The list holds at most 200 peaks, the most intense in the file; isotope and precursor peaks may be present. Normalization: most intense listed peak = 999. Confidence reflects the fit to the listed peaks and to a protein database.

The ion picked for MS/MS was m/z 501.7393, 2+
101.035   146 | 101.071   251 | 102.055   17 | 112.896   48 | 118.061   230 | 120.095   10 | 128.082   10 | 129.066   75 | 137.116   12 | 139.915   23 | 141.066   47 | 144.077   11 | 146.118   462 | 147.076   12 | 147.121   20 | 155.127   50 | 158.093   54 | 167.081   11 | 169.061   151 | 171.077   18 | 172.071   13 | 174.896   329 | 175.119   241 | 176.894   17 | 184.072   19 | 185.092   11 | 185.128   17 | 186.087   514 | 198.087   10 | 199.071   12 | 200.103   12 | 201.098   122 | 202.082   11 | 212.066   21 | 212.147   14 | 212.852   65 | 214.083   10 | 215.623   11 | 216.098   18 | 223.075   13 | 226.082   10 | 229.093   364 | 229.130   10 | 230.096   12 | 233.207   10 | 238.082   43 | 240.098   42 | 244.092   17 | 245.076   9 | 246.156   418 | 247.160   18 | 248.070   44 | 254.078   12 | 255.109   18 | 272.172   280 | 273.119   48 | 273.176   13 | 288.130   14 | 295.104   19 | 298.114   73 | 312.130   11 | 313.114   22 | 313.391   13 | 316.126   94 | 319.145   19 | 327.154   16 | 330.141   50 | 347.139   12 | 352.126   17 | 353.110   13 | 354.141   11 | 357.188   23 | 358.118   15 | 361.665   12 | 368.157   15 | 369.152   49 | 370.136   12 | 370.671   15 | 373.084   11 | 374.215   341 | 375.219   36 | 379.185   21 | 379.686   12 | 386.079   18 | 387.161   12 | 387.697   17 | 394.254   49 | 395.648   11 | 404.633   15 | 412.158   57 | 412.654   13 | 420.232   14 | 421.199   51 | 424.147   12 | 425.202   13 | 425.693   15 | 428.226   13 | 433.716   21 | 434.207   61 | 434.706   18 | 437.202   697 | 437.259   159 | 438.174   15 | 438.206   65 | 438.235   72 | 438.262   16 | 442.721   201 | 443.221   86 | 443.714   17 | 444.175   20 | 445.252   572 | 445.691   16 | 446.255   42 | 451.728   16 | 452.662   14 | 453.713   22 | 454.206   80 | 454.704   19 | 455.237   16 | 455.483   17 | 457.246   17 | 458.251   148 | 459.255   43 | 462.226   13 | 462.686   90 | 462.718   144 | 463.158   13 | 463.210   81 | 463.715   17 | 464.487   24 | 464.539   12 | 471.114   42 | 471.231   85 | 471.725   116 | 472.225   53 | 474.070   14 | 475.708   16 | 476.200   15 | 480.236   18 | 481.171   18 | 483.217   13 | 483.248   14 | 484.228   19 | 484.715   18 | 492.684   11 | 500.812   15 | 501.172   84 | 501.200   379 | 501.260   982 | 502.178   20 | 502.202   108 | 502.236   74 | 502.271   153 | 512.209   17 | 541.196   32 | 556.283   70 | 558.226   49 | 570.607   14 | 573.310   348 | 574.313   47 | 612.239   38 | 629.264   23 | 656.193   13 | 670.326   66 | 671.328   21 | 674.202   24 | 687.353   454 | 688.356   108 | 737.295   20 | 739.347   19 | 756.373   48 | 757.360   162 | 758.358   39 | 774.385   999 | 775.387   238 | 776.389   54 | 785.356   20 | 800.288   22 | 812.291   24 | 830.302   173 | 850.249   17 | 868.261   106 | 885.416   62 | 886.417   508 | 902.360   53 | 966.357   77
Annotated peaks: 175.119 [y1 +R] | 246.156 [y2 +A] | 374.215 [y3 +Q] | 445.252 [y4 +A] | 573.310 [y5 +Q] | 687.353 [y6 +N] | 774.385 [y7 +S] | 387.697 [y7++] | 451.728 [y8++ +Q] | 101.035 [b1 +[+43.0058]-G] | 229.093 [b2 +Q] | 316.126 [b3 +S] | 558.226 [b5 +NQ] | 629.264 [b6 +A] | 158.093 [y1-NH3] | 229.130 [y2-NH3] | 357.188 [y3-NH3] | 428.226 [y4-NH3] | 556.283 [y5-NH3] | 670.326 [y6-NH3] | 756.373 [y7-H2O] | 757.360 [y7-NH3] | 379.185 [y7-NH3++] | 885.416 [y8-NH3] | 442.721 [y8-H2O++] | 212.066 [b2-NH3] | 298.114 [b3-H2O] | 412.158 [b4-H2O] | 541.196 [b5-NH3] | 612.239 [b6-NH3] | 201.098 [a2] | 288.130 [a3] | 184.072 [int. SN-H2O] | 198.087 [int. QS-H2O] | 200.103 [int. QA] | 202.082 [int. SN] | 216.098 [int. QS] | 312.130 [int. QSN-H2O] | 330.141 [int. QSN] | 101.071 [imm. Q] | 230.096 [b2 isotope] | 247.160 [y2 isotope] | 375.219 [y3 isotope] | 379.686 [y7-NH3++ isotope] | 443.221 [y8-H2O++ isotope] | 446.255 [y4 isotope] | 574.313 [y5 isotope] | 671.328 [y6-NH3 isotope] | 688.356 [y6 isotope] | 758.358 [y7-NH3 isotope] | 775.387 [y7 isotope] | 776.389 [y7 2nd isotope]
Sequence: [+43.0058]-GQSNQAQAR
Posterior probability: 99%
Chemical formula: C37H63N17O16 | Theoretical neutral mass: 1001.4639 Da | Mass error: +0.2 ppm | Explained intensity: 42% | Cleavages seen: 8 of 8 | Species: Homo sapiens | Measured neutral mass: 1001.464 Da | Stretches of unproven order: none

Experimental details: The sample originates from Homo sapiens. The sample: material: cells; strain: 143B.TK- and its rho0 derivative (mixed); method: SILAC labelling, Q Exactive; silac mix: rho0 cells versus parental 143B.TK- cells. The enzyme used for digestion was trypsin. Ion dissociation was performed by HCD.